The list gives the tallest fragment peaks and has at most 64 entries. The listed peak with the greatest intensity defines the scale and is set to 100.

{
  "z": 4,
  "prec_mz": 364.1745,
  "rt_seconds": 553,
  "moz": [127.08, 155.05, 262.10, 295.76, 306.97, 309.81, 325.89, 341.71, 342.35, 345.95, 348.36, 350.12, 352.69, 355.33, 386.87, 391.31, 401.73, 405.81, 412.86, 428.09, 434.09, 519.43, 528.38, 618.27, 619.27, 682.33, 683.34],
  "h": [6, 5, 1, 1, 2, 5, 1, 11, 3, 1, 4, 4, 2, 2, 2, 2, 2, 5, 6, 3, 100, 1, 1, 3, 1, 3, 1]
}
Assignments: 682.33 = y6, 341.71 = y6 2+, 306.97 = y8 3+, 434.09 = y11 3+, 155.05 = b2, 127.08 = a2, 683.34 = y6 13C
Call: GPPM(ox)HHVPGHESR (99%)
Modified residues: oxidation on M4; Monoisotopic mass: 1452.6681 Da; Error: +0.6 ppm; Intensity explained: 72%; Cleavages seen: 3 of 12; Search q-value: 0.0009; Measured neutral mass: 1452.669 Da

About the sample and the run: Conditions of this sample: run type: standard; material: synthetic tryptic peptide pool. Fragmentation: CID; instrument: Orbitrap Fusion ETD. MS2 resolution: low (0.5 m/z tolerance). Material: synthetic peptides.